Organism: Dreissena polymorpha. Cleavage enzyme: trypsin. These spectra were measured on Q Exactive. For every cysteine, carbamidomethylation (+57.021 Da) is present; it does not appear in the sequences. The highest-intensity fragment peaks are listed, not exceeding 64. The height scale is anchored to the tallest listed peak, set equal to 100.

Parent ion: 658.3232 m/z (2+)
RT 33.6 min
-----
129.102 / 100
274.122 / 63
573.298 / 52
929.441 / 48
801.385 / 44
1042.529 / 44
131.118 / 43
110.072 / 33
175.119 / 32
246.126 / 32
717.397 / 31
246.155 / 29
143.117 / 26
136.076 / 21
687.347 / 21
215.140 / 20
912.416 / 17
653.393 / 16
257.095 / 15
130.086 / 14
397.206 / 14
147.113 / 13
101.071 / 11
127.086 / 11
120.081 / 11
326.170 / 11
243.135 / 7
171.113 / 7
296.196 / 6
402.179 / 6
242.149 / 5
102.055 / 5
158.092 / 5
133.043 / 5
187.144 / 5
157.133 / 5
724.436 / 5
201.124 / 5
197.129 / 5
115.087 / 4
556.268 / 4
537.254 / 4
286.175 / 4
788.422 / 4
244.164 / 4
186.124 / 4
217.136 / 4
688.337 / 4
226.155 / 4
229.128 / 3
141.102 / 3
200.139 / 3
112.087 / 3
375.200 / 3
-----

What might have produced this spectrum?
LCIQNNPTEAR
P(correct): 0.99

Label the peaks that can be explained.
immonium Q 101.071, immonium E 102.055, immonium R-NH3 112.087, immonium C(cam) 133.043, y(1)-NH3 158.092, y(1) 175.119, y(2)-NH3 229.128, internal IQ 242.149, a(2) 246.126, y(2) 246.155, b(2) 274.122, y(3) 375.200, internal CIQ 402.179, y(5)-NH3 556.268, y(5) 573.298, y(6) 687.347, y(7) 801.385, y(8)-NH3 912.416, y(8) 929.441, y(9) 1042.529

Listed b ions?
b2.

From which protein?
RRM domain-containing protein (DPMN_128409, A0A9D4K041), residues 181 to 191; it is shared, with other genes numbering 1.